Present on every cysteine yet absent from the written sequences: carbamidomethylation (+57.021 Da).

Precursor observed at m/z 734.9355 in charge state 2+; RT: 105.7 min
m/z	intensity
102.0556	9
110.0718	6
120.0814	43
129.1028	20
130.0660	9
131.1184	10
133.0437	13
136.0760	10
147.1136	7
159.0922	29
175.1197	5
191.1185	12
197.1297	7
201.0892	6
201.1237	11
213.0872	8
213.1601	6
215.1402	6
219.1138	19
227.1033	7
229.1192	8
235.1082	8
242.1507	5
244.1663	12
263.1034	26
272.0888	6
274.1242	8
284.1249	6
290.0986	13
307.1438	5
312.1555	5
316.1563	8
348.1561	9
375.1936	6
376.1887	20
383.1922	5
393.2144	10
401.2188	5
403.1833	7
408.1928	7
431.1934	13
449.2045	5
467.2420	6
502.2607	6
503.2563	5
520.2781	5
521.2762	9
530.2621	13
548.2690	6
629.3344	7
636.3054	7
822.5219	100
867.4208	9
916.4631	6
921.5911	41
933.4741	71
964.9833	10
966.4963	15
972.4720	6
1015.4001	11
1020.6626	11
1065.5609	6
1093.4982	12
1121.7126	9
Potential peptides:
  FAETVVPNPIIIR (firm)
Modifications: none
Molecular formula: C69H113N17O18
Error: +7.8 ppm
Protein: RNA helicase (NEMVEDRAFT_v1g89179, A7RPJ2)
Position in protein: 238-250
Order not fixed by the main ion series: F1-A2, P7-I12
Annotated peaks: y1 175.12, y7 822.52, y8 921.59, y9 1020.66, y10 1121.71, b2 219.11, b3 348.16, b4 449.20, b5 548.27, b4-H2O 431.19, b5-H2O 530.26, b6-H2O 629.33, a2 191.12, a5 520.28, imm. E 102.06, imm. F 120.08

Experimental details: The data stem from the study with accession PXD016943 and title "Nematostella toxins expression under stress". The sample comes from Nematostella vectensis. Three female polyps per tube frozen in liquid nitrogen, lysed in 8 M urea/400 mM ammonium bicarbonate, centrifuged, BCA assay; 10 µg protein analysed by LC-MS/MS on Q Exactive Plus, label-free quantification, technical triplicates. Cleaved with trypsin. The peptide ions were fragmented by HCD.